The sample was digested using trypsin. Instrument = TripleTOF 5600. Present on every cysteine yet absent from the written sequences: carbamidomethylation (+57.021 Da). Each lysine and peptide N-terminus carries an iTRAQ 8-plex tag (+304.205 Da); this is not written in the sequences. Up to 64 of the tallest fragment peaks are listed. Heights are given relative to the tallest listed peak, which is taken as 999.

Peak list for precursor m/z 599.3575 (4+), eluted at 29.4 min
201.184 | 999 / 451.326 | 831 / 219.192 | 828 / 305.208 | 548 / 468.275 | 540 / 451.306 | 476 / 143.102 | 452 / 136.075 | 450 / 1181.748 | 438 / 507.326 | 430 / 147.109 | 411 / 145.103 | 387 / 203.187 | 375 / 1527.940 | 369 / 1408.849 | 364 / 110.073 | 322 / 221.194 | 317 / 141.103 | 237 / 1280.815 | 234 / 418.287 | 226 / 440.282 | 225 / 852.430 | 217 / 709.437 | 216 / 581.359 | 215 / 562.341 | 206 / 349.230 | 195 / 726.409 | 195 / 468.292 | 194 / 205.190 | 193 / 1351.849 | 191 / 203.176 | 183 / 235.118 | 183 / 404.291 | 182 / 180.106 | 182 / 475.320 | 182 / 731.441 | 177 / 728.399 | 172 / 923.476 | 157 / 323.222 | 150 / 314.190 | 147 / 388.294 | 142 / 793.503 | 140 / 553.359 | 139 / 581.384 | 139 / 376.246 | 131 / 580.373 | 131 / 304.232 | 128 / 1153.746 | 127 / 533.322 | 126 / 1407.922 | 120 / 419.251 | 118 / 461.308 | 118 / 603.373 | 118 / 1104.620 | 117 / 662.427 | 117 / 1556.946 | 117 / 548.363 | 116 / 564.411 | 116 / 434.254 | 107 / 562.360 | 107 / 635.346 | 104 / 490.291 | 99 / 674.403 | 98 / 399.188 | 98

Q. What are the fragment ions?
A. y3 (726.409), b1 (468.275), b2 (581.359), b5 (1181.748), b6 (1280.815), b7 (1351.849), a1 (440.282), a2 (553.359), a5 (1153.746), Y immonium (136.075)

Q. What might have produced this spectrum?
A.
1. YLKPAVAGFLM[Oxidation]QK - 99%